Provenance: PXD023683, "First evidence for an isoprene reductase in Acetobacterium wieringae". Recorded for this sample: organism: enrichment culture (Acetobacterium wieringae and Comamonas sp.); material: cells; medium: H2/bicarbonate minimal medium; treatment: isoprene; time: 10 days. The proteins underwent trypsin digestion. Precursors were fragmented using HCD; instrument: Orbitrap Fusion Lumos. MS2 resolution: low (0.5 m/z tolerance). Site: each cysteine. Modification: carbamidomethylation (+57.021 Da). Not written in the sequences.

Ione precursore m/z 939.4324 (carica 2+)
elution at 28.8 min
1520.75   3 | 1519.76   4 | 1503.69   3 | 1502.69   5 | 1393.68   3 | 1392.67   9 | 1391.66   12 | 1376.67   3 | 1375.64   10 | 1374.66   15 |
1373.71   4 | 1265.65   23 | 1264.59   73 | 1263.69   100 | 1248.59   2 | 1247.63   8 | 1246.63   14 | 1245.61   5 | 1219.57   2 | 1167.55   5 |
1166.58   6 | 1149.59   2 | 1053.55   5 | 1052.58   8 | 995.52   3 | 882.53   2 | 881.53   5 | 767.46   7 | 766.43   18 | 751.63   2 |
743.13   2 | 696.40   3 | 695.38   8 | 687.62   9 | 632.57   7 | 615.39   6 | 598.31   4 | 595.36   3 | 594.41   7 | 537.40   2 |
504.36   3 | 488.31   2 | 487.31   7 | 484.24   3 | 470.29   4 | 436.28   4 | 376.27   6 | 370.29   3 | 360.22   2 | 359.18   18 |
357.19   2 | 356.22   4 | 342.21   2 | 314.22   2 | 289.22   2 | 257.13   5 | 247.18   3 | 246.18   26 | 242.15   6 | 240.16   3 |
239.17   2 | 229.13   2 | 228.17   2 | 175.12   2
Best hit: MNLQQPNGNDATGTFNR
Est. probability: 99%
Formula: C76H120N26O28S
Mass error: +0.9 ppm
Bonds covered: 13 of 16
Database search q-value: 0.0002
Order not shown by the fragments: M1-N2, P6-N7, A11-T12
Assigned peaks: {"y1": 175.12, "b2-18": 228.17, "b2-17": 229.13, "b2": 246.18, "y2": 289.22, "b3-17": 342.21, "b3": 359.18, "b3 isotope": 360.22, "y3": 436.28, "b4-17": 470.29, "b4": 487.31, "b4 isotope": 488.31, "y4": 537.40, "y5": 594.41, "y5 isotope": 595.36, "b5-17": 598.31, "b5": 615.39, "y13-18^2": 687.62, "y6 or b6-17": 695.38, "y7": 766.43, "y7 isotope": 767.46, "y8": 881.53, "y8 isotope": 882.53, "y9": 995.52, "y10": 1052.58, "y10 isotope": 1053.55, "y11-17": 1149.59, "y12-18": 1245.61, "y12-17": 1246.63, "y12-17 isotope": 1247.63, "y12": 1263.69, "y12 isotope": 1264.59, "y13-18": 1373.71, "y13-17": 1374.66, "y13-17 isotope": 1375.64, "y13": 1391.66, "y13 isotope": 1392.67, "y14-17": 1502.69, "y14-17 isotope": 1503.69, "y14": 1519.76, "y14 isotope": 1520.75}